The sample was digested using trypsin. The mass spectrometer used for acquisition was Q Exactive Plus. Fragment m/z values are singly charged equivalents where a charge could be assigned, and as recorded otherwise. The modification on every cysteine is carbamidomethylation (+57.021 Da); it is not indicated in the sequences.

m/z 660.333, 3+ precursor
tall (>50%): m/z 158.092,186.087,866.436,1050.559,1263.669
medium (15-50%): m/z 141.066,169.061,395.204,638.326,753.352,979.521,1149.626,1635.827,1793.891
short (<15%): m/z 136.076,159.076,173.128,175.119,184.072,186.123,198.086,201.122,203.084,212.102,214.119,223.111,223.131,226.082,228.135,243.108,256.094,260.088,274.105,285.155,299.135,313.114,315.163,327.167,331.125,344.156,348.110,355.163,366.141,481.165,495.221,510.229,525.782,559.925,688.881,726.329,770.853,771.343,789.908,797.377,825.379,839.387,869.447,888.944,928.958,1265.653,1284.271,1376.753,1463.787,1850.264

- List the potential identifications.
  NAGTGDSINVAIIDKDGYR
Probability correct: 99%

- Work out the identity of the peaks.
  158.09 → a2
1050.56 → y9
186.09 → b2
1263.67 → y11
866.44 → y7
979.52 → y8
753.35 → y6
395.20 → y3
638.33 → y5
1635.83 → y15
1793.89 → y17
141.07 → internal GT-H2O
1149.63 → y10
169.06 → b2-NH3
243.11 → b3
1463.79 → y13
510.23 → y4
159.08 → internal GT
331.13 → internal GTGD
175.12 → y1
344.16 → b4
186.12 → internal NV-CO
173.13 → internal SI-CO
260.09 → internal GDS
285.16 → internal NVA
214.12 → internal NV
226.08 → b3-NH3
888.94 → y17-NH3 2+
688.88 → y12 2+
1376.75 → y12
136.08 → Y immonium
789.91 → y14 2+
274.11 → internal TGD
525.78 → y9 2+
201.12 → internal SI
256.09 → internal TGD-H2O
228.14 → internal IN